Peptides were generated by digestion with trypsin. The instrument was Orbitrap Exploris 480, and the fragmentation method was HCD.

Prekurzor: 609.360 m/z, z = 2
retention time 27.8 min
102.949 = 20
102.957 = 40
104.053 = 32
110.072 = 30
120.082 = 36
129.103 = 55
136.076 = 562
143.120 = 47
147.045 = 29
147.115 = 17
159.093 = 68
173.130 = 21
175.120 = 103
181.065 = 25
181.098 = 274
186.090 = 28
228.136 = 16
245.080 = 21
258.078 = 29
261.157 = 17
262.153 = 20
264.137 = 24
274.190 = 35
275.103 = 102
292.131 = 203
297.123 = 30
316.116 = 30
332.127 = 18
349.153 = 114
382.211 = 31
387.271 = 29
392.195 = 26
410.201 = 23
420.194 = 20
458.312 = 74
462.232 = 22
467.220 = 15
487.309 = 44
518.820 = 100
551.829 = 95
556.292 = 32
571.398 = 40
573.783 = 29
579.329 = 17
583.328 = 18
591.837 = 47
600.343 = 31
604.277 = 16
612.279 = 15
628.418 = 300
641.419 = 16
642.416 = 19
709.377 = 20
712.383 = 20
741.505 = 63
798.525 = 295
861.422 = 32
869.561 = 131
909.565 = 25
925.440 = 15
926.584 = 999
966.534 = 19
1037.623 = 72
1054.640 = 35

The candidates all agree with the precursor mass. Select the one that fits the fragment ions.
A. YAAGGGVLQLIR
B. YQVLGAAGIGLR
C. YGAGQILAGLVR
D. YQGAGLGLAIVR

The peptide is YQGAGLGLAIVR (D). Per candidate, the matched b and y ions number 5 for A, 5 for B, 10 for C and 14 for D.

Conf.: very strong, 99%
Marked peaks: 175.12 = y1, 274.19 = y2, 387.27 = y3, 458.31 = y4, 571.40 = y5, 628.42 = y6, 741.51 = y7, 798.53 = y8, 869.56 = y9, 926.58 = y10, 1054.64 = y11, 292.13 = b2, 349.15 = b3, 420.19 = b4, 909.57 = y10-NH3, 1037.62 = y11-NH3, 275.10 = b2-NH3, 332.13 = b3-NH3, 264.14 = a2, 392.20 = a4, 186.09 = int. QG, 228.14 = int. GLG, 136.08 = Y immonium